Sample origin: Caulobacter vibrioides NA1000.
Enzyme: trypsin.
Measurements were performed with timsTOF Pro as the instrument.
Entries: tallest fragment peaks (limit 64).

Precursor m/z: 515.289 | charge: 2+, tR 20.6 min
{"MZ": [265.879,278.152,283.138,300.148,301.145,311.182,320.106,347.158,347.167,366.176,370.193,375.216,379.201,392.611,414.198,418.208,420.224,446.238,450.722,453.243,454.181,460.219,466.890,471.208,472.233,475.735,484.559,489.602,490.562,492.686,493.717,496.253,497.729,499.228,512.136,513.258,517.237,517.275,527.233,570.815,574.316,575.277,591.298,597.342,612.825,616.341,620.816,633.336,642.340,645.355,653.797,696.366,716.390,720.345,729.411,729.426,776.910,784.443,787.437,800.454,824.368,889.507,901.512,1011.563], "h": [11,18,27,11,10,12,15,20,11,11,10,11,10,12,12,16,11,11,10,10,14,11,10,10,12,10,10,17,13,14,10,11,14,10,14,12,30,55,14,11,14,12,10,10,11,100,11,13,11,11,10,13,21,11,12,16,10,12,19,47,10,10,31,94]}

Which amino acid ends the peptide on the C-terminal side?
R, that is, arginine.

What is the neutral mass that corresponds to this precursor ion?
Mass (neutral) 1028.563 Da, computed as (m/z − 1.00728) × 2.

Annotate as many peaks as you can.
283.138 b3-H2O, 347.167 y3, 418.208 y4, 517.275 y5, 616.341 y6, 729.426 y7, 800.454 y8, 901.512 y9

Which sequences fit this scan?
#1 QTAIVVADGR, probability 99%